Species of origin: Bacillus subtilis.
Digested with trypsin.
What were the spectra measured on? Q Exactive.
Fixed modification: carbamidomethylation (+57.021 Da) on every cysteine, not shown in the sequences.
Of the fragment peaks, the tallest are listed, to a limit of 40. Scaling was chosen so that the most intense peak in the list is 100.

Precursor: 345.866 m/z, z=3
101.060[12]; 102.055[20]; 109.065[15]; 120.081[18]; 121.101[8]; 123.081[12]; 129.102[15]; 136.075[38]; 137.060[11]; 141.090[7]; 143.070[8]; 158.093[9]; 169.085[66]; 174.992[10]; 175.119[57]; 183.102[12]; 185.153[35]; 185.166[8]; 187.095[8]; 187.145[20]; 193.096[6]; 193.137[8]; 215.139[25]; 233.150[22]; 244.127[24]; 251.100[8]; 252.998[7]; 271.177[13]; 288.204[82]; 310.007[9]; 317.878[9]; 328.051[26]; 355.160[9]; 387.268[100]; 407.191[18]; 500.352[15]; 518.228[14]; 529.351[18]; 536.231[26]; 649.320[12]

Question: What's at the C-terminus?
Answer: Arginine (R)

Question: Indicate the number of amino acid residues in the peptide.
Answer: Its length is 8 residues.

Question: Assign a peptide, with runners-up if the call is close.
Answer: KDYEIVLR 99%

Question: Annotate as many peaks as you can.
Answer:
175.119: y(1)
288.204: y(2)
387.268: y(3)
500.352: y(4)
244.127: b(2)
407.191: b(3)
536.231: b(4)
649.320: b(5)
158.093: y(1)-NH3
271.177: y(2)-NH3
518.228: b(4)-H2O
102.055: imm(E)
136.075: imm(Y)

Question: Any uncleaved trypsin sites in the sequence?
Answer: 1 missed, following K1.